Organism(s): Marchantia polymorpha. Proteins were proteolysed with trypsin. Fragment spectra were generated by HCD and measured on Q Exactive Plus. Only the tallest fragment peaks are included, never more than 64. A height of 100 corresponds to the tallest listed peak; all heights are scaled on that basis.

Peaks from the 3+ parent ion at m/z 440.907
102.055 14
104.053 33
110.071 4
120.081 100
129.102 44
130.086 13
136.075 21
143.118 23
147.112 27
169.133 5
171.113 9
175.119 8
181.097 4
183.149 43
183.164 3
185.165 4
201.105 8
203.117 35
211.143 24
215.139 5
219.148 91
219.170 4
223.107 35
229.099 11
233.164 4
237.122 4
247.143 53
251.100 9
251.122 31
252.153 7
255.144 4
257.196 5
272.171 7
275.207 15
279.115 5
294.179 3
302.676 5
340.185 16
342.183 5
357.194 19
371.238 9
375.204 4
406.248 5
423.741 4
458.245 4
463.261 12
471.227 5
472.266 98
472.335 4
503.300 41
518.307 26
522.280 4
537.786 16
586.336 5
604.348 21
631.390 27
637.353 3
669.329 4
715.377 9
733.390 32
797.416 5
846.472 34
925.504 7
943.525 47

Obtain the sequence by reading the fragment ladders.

The precursor ion (m/z 440.907, charge 3+) has a neutral mass of 1319.699 Da.

The y ladder begins at 19.018 (water plus a proton) and is read from the C-terminus:
y1 147.112: +128.094 = K
y2 275.207: +128.095 = K
y3 406.248: +131.041 = M
y4 503.300: +97.052 = P
y5 604.348: +101.048 = T
y6 733.390: +129.042 = E
y7 846.472: +113.082 = L/I
y8 943.525: +97.053 = P
Whole peptide (MH+) minus the last y ion: 377.18 = residues left unassigned

Partial sequence: [377.18 Da]PLETPMKK. Any L could be I.

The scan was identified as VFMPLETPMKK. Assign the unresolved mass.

VFM accounts for the 377.18 gap (calc. 377.177).
The whole peptide comes to 1319.698 Da, against 1319.699 measured.

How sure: near certain
Annotated peaks: y1 147.112, y2 275.207, y3 406.248, y4 503.300, y4^2 252.153, y5 604.348, y5^2 302.676, y6 733.390, y7 846.472, y7^2 423.741, y8 943.525, y8^2 472.266, y9^2 537.786, b2 247.143, y1-H2O 129.102, y1-NH3 130.086, y2-H2O 257.196, y5-H2O 586.336, y6-H2O 715.377, y8-H2O^2 463.261, a2 219.148, internal-PL-CO 183.149, internal-MP-CO 201.105, internal-PL 211.143, internal-MP 229.099, internal-FM-CO 251.122, internal-FM 279.115, internal-PLE 340.185, internal-MPL 342.183, internal-PMK 357.194, internal-TPMK 458.245, internal-MPLE 471.227, internal-PLETPM 669.329, imm. E 102.055, imm. M 104.053, imm. F 120.081